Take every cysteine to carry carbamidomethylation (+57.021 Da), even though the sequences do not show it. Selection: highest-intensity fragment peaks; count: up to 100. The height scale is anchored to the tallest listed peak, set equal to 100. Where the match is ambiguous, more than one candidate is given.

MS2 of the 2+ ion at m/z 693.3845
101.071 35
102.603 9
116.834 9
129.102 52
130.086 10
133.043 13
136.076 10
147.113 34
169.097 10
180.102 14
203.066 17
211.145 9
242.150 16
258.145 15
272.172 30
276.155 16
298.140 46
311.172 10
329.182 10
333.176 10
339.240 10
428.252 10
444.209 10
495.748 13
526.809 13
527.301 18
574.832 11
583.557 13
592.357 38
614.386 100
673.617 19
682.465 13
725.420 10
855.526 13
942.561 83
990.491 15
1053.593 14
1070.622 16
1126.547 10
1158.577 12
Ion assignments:
  147.11 y1 +K
  276.16 y2 +E
  614.39 y5 +PLK
  855.53 y7 +LQ
  942.56 y8 +S
  1070.62 y9 +Q
  592.36 y10^2+ +L
  203.07 b2 +DS
  444.21 b4 +LQ
  129.10 y1-18
  130.09 y1-17
  258.15 y2-18
  725.42 y6-17
  1053.59 y9-17
  526.81 y9-18^2+
  527.30 y9-17^2+
  298.14 b3-18
  211.15 int PL
  242.15 int LQ
  311.17 int SLQ-18
  329.18 int SLQ
  339.24 int PLK
  101.07 immonium Q
Candidate peptides: {"DSLQSLQPLKEK": 0.99}
Modifications: none
Molecular formula: C60H104N16O21
Theoretical neutral mass: 1384.7562 Da
Error: -1.3 ppm
Backbone bonds with an ion: 7 of 11
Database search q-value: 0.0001
Organism: Mus musculus

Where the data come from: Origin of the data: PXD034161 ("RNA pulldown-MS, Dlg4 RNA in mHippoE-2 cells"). In terms of species, the sample is from Mus musculus. The study seeks RNA-binding proteins that prefer m6A-modified RNA, using a biotinylated RNA bait from a known m6A site in the Dlg4 (PSD-95) mRNA 3'-UTR. Lysates of a mouse hippocampal cell line were pulled down with m6A-RNA, unmodified A-RNA or no RNA, and the eluates were compared by proteomics. Sample details: strain: mHippoE-2; material: hippocampal cell line lysate; extract: RNA pulldown, streptavidin-agarose, biotin elution. The protease here was trypsin. Instrument | Q Exactive HF.